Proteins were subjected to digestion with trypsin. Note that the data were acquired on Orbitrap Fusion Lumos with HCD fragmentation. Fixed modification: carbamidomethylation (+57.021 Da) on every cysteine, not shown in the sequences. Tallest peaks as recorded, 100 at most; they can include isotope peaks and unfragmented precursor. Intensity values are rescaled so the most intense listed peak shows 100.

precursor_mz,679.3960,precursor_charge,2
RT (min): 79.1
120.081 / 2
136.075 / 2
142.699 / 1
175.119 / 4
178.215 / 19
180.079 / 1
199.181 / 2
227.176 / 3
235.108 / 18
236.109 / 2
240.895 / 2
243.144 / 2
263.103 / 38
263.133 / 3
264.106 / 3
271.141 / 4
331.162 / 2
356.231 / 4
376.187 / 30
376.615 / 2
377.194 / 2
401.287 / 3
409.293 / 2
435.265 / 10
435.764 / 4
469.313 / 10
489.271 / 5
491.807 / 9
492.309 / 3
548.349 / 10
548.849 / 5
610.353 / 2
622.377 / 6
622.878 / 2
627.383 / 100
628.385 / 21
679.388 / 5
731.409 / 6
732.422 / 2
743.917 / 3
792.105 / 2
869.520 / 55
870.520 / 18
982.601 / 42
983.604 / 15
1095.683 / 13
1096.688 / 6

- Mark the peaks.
  175.119 → y1
401.287 → y3
627.383 → y5
869.520 → y6
435.265 → y6²⁺
982.601 → y7
491.807 → y7²⁺
1095.683 → y8
548.349 → y8²⁺
263.103 → b2
376.187 → b3
489.271 → b4
731.409 → b5
610.353 → y5-NH3
235.108 → a2
199.181 → LL-CO internal
227.176 → LL internal
356.231 → LK[+114.0429] internal
469.313 → LLK[+114.0429] internal
120.081 → Imm-F
236.109 → a2 iso1
264.106 → b2 iso1
377.194 → b3 iso1
435.764 → y6²⁺ iso1
492.309 → y7²⁺ iso1
548.849 → y8²⁺ iso1
628.385 → y5 iso1
870.520 → y6 iso1
983.604 → y7 iso1
1096.688 → y8 iso1

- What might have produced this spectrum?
  - DFLLK[+114.0429]PELLR, confident

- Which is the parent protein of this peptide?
  ATP-dependent RNA helicase DDX39A (DDX39A, O00148), residues 48 to 57 (shared; other genes: 1).